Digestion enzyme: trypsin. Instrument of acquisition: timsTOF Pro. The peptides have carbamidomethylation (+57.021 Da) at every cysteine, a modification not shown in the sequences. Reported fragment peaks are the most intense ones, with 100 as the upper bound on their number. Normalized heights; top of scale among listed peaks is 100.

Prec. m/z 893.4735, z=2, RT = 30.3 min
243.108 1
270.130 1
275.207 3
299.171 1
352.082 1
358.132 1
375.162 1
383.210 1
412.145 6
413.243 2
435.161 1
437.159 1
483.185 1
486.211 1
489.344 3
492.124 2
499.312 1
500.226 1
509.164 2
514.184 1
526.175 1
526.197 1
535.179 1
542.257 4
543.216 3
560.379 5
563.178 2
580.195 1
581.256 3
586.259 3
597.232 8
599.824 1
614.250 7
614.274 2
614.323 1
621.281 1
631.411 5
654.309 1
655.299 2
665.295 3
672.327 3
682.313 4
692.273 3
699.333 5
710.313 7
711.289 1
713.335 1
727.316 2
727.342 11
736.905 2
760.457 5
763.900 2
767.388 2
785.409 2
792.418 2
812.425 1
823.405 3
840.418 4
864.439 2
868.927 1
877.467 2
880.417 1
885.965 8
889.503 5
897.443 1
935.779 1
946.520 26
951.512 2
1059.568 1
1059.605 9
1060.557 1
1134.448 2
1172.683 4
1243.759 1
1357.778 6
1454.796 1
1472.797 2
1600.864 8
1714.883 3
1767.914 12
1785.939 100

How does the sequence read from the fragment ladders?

With a charge of 2+, the precursor at m/z 893.4735 amounts to 1784.932 Da as a neutral molecule.

y series, reading in from the C-terminus, initial value water plus a proton (19.018):
y2 275.207: +256.189 = possibly K + K
y4 489.344: +214.137 = a gap that fits L/I + T (order open)
y5 560.379: +71.035 = A
y6 631.411: +71.032 = A
y7 760.457: +129.046 = E
y8 889.503: +129.046 = E
y9 946.520: +57.017 = G
y10 1059.605: +113.085 = L/I
y11 1172.683: +113.078 = L/I
y13 1357.778: +185.095 = a gap that fits A + N, or G + Q (order open)
y14 1472.797: +115.019 = D
y15 1600.864: +128.067 = Q
Beyond the last y ion, up to the whole peptide (MH+): 185.08 = a gap that fits A + N, or G + Q (order open)

b ladder, read from the N-terminal end, beginning with a proton (1.007):
b(n) 543.216: +542.209 = an unresolved gap
b(n) 614.250: +71.034 = A
b(n) 727.342: +113.092 = L/I
b(n) 840.418: +113.076 = L/I
b(n) 897.443: +57.025 = G

Between the cleavages of b 543.216 and y 1357.778, by the precursor mass: 114.05 = N

The steps fix [185.08 Da]QDNALLGEEAA[214.137 Da][256.189 Da], where a mass stands for residues that they leave open. I and L are not distinguished.

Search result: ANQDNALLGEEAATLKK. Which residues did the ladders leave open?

185.08: AN, 185.080 by calculation
214.137: TL, 214.132 by calculation
256.189: KK, 256.190 by calculation
Peptide mass: 1784.927 Da (calculated).

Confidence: very strong
Ions assigned:
* 1785.939 = parent
* 946.520 = y9
* 727.342 = b7
* 1059.605 = y10
* 1600.864 = y15
* 597.232 = b6-NH3
* 710.313 = b7-NH3
* 614.250 = b6
* 1357.778 = y13
* 412.145 = b4-NH3
* 889.503 = y8
* 560.379 = y5
* 760.457 = y7
* 631.411 = y6
* 840.418 = b8
* 1172.683 = y11
* 489.344 = y4
* 543.216 = b5
* 823.405 = b8-NH3
* 1714.883 = y16
* 275.207 = y2
* 586.259 = a6
* 1472.797 = y14
* 792.418 = y15-NH3²⁺
* 736.905 = y14²⁺
* 413.243 = LLGE internal
* 897.443 = b9
* 812.425 = a8
* 1454.796 = y14-H2O
* 299.171 = NAL internal
* 880.417 = b9-NH3
* 243.108 = NQ internal
* 526.197 = b5-NH3